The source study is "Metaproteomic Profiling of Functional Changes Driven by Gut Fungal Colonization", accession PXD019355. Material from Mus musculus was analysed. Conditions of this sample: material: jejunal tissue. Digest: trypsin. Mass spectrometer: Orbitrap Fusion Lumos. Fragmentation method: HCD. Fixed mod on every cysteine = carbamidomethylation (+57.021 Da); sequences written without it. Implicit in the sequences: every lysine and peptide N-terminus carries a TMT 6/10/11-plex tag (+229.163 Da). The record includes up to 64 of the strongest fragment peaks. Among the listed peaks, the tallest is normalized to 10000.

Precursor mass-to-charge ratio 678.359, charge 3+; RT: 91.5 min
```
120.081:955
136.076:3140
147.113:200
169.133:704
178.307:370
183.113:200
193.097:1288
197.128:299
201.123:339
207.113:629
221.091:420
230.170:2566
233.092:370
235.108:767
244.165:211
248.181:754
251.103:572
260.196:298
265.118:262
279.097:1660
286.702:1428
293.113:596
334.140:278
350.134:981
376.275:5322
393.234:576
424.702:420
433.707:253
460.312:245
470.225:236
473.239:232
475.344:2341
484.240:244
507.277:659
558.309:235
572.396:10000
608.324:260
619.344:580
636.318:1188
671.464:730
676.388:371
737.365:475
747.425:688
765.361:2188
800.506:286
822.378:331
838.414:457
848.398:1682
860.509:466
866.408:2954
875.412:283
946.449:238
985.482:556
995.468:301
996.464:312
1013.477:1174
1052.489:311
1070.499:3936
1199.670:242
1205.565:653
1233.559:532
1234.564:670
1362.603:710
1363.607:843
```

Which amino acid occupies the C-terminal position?
The residue is lysine (K).

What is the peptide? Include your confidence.
YNEETFGYEVPVK - secure

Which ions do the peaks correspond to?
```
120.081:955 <imm F>
136.076:3140 <imm Y>
147.113:200 <unknown>
169.133:704 <int. VP-28>
178.307:370 <unknown>
183.113:200 <unknown>
193.097:1288 <int. GY-28>
197.128:299 <int. VP>
201.123:339 <unknown>
207.113:629 <unknown>
221.091:420 <int. GY>
230.170:2566 <intact tag>
233.092:370 <unknown>
235.108:767 <unknown>
244.165:211 <unknown>
248.181:754 <unknown>
251.103:572 <unknown>
260.196:298 <unknown>
265.118:262 <int. YE-28>
279.097:1660 <unknown>
286.702:1428 <y3(2+)>
293.113:596 <int. YE>
334.140:278 <unknown>
350.134:981 <int. GYE>
376.275:5322 <y1>
393.234:576 <b1>
424.702:420 <unknown>
433.707:253 <unknown>
460.312:245 <unknown>
470.225:236 <unknown>
473.239:232 <unknown>
475.344:2341 <y2>
484.240:244 <unknown>
507.277:659 <b2>
558.309:235 <unknown>
572.396:10000 <y3>
608.324:260 <a3>
619.344:580 <unknown>
636.318:1188 <b3>
671.464:730 <y4>
676.388:371 <unknown>
737.365:475 <a4>
747.425:688 <unknown>
765.361:2188 <b4>
800.506:286 <y5>
822.378:331 <unknown>
838.414:457 <a5>
848.398:1682 <b5-18>
860.509:466 <unknown>
866.408:2954 <b5>
875.412:283 <unknown>
946.449:238 <unknown>
985.482:556 <a6>
995.468:301 <b6-18>
996.464:312 <b6-18 isotope>
1013.477:1174 <b6>
1052.489:311 <b7-18>
1070.499:3936 <b7>
1199.670:242 <unknown>
1205.565:653 <a8>
1233.559:532 <b8>
1234.564:670 <b8 isotope>
1362.603:710 <b9>
1363.607:843 <b9 isotope>
```

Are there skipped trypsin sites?
Missed sites: 0.

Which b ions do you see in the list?
b1, b2, b3, b4, b5, b6, b7, b8 and b9.

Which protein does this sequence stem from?
Malectin (Mlec, Q6ZQI3), residues 103 to 115.